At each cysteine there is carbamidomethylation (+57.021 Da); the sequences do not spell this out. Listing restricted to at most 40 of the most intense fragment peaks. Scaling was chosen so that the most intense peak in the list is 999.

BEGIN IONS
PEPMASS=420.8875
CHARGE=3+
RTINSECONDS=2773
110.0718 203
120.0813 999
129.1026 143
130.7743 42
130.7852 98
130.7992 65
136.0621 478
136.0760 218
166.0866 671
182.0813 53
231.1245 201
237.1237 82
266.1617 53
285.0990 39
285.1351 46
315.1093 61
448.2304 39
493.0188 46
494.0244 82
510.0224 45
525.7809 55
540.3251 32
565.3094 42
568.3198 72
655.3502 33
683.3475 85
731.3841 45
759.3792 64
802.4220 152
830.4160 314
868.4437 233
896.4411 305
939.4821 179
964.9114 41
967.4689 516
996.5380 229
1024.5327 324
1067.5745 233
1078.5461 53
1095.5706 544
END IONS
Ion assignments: y1 +F = 166.0866 | y2 +A = 237.1237 | b2 +KH = 266.1617 | b7 = 868.4437 | b9 +GV = 1024.5327 | b10 +A = 1095.5706 | y8-H2O = 830.4160 | b10-NH3 = 1078.5461 | a9 = 996.5380 | a10 = 1067.5745 | HF internal = 285.1351 | imm(H) = 110.0718 | imm(F) = 120.0813
Leading candidate: KHFDSPRGVAF, 90%
Monoisotopic mass: 1259.6411 Da | Source protein: E3 ubiquitin-protein ligase TRIM71 (TRIM71, Q2Q1W2) | Location: 745-755

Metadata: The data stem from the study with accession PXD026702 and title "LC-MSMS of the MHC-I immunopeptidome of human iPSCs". The sample under study is from Homo sapiens. Sample details: strain: Fibro-iPSC; material: cells; treatment: interferon gamma; dose: 40 ng/mL; time: 72 hours; extract: MHC class I immunoprecipitation (W6/32). The analysis was done without digesting the sample with a protease. Instrument = Q Exactive HF.